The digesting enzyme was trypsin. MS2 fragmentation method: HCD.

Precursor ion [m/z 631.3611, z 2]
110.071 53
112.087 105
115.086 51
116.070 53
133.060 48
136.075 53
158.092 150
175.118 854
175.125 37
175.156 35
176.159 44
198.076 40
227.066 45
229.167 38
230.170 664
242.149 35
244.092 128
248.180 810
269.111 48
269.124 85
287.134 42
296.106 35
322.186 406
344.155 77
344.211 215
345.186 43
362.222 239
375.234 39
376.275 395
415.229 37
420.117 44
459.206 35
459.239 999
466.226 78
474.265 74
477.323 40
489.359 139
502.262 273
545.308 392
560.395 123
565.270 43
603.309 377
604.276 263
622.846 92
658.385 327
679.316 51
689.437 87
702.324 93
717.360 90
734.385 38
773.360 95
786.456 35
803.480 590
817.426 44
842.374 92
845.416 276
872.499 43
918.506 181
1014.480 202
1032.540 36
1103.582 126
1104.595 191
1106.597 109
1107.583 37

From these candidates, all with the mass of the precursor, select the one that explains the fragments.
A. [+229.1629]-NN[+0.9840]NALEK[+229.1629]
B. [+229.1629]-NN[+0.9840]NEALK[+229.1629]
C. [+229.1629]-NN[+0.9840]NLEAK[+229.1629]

(B)
Match counts for b and y ions: 6 for A, 10 for B and 6 for C.

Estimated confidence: 0.99
Peak labels: y1 = 376.275 | y2 = 489.359 | y3 = 560.395 | y4 = 689.437 | y5 = 803.480 | y6 = 918.506 | b1 = 344.211 | b2 = 459.239 | b4 = 702.324 | b5 = 773.360 | y5-NH3 = 786.456 | prec-NH3^2 = 622.846 | whole tag = 230.170